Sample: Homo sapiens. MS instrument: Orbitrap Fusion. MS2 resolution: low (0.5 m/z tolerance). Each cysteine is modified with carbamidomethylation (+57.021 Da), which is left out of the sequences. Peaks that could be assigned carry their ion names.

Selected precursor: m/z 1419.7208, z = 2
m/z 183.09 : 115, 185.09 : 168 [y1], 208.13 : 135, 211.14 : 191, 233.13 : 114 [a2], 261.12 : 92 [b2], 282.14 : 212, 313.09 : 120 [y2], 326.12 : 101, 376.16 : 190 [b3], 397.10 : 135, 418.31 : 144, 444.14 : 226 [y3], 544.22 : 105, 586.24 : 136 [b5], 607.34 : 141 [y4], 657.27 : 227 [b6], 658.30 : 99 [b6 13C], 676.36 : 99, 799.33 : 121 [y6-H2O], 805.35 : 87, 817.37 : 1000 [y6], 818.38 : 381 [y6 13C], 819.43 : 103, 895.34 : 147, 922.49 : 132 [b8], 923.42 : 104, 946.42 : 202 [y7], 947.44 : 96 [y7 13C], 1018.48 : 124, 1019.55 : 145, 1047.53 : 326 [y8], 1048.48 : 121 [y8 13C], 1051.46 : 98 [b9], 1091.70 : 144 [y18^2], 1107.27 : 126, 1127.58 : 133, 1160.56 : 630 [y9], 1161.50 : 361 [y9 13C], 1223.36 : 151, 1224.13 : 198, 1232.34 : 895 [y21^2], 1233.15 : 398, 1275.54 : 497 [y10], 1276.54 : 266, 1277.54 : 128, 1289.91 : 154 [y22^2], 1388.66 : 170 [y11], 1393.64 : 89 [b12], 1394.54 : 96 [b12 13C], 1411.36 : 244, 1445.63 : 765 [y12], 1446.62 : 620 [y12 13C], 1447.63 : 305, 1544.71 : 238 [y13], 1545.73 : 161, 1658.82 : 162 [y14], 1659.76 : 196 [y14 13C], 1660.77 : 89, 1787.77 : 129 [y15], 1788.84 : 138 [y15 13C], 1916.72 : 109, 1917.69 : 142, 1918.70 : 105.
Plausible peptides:
1. FIDPLAK(+8)EEENVGIDITEPLYMQR(+10) (99%)
Mods: a heavy SILAC label on K7 and a heavy SILAC label on R24
Elemental formula: C114[13C]12H198N24[15N]6O41S
Calculated monoisotopic mass: 2837.4276 Da
Mass error: -0.2 ppm
Matched intensity: 67%
Bonds covered: 19 of 23
From protein: DNA replication licensing factor MCM4 (MCM4, P33991)
Position in protein: 173-196
Taxon: Homo sapiens